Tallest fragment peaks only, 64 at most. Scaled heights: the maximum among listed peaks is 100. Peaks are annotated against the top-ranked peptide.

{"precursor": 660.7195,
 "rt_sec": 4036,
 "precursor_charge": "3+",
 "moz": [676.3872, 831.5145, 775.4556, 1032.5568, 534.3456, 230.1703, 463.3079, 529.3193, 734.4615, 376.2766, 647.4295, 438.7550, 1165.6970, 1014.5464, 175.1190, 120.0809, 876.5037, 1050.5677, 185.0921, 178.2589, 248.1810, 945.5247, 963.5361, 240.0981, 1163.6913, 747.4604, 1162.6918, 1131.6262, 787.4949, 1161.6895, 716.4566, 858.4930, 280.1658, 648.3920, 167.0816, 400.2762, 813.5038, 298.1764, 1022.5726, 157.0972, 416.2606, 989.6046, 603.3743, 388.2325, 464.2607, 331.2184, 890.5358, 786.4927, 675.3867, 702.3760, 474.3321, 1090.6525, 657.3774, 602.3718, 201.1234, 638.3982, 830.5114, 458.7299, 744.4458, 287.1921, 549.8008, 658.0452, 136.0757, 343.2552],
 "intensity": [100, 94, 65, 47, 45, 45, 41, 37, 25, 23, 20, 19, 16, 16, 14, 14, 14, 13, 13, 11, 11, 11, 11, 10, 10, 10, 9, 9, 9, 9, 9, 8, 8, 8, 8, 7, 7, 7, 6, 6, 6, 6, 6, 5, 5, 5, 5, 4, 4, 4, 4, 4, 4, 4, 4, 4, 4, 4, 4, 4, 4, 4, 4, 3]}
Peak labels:
imm F: 120.0809
internal PS-28: 157.0972
internal PS-18: 167.0816
internal PS: 185.0921
internal VT: 201.1234
whole tag: 230.1703
internal PSL-18: 280.1658
b1: 287.1921
internal PSL: 298.1764
y1: 376.2766
b2: 400.2762
y6^2: 416.2606
y2: 463.3079
b3: 529.3193
y3: 534.3456
y4: 647.4295
a4: 648.3920
b4: 676.3872
y5-18: 716.4566
y5: 734.4615
a5: 747.4604
b5: 775.4556
y6-18: 813.5038
y6: 831.5145
b6-18: 858.4930
b6: 876.5037
b7-18: 945.5247
b7: 963.5361
a8: 1022.5726
b8-18: 1032.5568
b8: 1050.5677
b9-18: 1131.6262
Proposed peptide: (tmt)-GLEFVTSSVPSLASK(tmt) [99%]
Mods: a TMT 6/10/11-plex tag on the N-terminus and a TMT 6/10/11-plex tag on K15
Monoisotopic mass: 1979.1345 Da
Mass error: +1.1 ppm
Intensity explained: 76%
Neutral mass: 1979.137 Da

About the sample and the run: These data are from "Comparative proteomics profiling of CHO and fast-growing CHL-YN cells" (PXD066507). Organism: Cricetulus griseus. Sample conditions: tmt channels: CHO-K1-IgG cells, CHL-YN-IgG cells, lung tissue (triplicates); fraction: 24. The peptides result from digestion with trypsin. Precursors were fragmented using HCD; instrument: Orbitrap Fusion Lumos.